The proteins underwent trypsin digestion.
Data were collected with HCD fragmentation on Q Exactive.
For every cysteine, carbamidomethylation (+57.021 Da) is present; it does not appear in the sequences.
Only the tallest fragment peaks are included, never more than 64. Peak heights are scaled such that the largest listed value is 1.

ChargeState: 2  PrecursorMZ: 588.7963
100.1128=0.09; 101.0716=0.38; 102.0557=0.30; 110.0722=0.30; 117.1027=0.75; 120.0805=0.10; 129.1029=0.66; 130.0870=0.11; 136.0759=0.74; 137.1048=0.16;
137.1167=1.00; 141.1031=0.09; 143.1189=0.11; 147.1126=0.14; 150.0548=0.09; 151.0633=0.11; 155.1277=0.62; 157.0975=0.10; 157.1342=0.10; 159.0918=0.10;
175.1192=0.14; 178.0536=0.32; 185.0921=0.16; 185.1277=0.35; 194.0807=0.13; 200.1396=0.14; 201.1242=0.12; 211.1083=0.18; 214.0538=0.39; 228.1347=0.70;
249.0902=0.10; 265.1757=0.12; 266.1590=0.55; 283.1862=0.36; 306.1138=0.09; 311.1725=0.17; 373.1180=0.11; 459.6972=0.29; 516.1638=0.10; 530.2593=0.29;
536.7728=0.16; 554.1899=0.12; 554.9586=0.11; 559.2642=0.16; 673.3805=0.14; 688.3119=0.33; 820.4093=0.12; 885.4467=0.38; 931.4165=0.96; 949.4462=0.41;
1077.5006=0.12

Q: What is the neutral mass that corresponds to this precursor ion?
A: With 1.00728 as the proton mass, (m/z − 1.00728) × 2 = 1175.578 Da.

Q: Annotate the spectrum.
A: 155.1277 = y1, 283.1862 = y2, 673.3805 = y5, 820.4093 = y6, 949.4462 = y7, 1077.5006 = y8, 228.1347 = b2, 137.1167 = y1-H2O, 265.1757 = y2-H2O, 266.1590 = y2-NH3, 530.2593 = y8-H2O 2+, 211.1083 = b2-NH3, 200.1396 = a2, 554.1899 = internal EM[+15.9949]NY, 101.0716 = immonium Q, 102.0557 = immonium E, 136.0759 = immonium Y

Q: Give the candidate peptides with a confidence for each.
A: VQEM[+15.9949]NYIQK[+8.0142] (0.99)

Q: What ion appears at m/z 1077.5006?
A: What appears at m/z 1077.5006 is y8, namely the last 8 residues (QEMNYIQK), charge 1+.

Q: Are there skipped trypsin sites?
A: Zero missed sites.

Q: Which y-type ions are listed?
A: y1, y2, y5, y6, y7 and y8.

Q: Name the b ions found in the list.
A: b2.